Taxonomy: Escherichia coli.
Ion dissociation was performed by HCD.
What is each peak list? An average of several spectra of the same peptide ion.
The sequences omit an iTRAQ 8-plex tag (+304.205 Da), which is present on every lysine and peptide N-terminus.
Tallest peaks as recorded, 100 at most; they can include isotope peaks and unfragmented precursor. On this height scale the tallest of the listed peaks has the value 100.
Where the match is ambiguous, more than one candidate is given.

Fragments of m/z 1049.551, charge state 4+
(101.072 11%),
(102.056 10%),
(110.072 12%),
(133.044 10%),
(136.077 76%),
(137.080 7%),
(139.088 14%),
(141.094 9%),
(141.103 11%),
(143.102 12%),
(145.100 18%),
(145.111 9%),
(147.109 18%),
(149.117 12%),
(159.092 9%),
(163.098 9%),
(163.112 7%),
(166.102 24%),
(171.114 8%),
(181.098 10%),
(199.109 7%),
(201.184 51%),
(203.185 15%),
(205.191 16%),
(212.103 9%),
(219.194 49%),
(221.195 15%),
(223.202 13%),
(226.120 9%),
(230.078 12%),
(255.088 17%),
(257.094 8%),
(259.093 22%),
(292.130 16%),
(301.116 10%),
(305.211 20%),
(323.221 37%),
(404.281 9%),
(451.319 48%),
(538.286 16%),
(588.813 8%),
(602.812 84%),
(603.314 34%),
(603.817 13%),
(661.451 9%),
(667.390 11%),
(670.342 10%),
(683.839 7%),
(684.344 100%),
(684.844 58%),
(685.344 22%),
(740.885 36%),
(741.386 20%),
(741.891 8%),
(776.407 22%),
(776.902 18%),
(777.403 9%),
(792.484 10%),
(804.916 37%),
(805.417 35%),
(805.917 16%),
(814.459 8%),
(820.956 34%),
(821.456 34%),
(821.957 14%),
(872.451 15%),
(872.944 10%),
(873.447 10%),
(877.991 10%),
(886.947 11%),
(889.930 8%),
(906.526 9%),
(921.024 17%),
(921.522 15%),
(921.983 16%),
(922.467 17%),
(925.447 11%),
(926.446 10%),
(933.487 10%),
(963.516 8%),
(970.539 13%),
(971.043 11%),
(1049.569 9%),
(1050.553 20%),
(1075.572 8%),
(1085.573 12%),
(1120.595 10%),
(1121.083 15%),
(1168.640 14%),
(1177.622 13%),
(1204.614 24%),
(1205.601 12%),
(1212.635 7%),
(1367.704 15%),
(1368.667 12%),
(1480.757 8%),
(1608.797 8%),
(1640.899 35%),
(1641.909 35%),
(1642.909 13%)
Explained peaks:
  451.319 y1
  1640.899 y11
  820.956 y11^2
  921.024 y13^2
  970.539 y14^2
  1120.595 y17^2
  1212.635 y19^2
  404.281 b1
  933.487 b5
  1075.572 b7
  538.286 b7^2
  1204.614 b8
  602.812 b8^2
  1367.704 b9
  684.344 b9^2
  1480.757 b10
  740.885 b10^2
  776.407 b11^2
  1608.797 b12
  804.916 b12^2
  921.983 b14^2
  1168.640 y18-NH3^2
  230.078 int. ND
  259.093 int. EE
  292.130 int. AGY
  301.116 int. AND
  102.056 immonium E
  136.077 immonium Y
  305.211 intact tag
  137.080 immonium Y 13C
  603.314 b8^2 13C
  603.817 b8^2 13C2
  684.844 b9^2 13C
  685.344 b9^2 13C2
  741.386 b10^2 13C
  741.891 b10^2 13C2
  776.902 b11^2 13C
  777.403 b11^2 13C2
  805.417 b12^2 13C
  805.917 b12^2 13C2
  821.456 y11^2 13C
  821.957 y11^2 13C2
  921.522 y13^2 13C
  971.043 y14^2 13C
  1121.083 y17^2 13C
  1205.601 b8 13C
  1641.909 y11 13C
  1642.909 y11 13C2
Potential peptides: {"VREEDAAEYIAGYALANDVSLPEESFYRPAIK": "very high, 99%"}
Cleavages seen: 15 of 31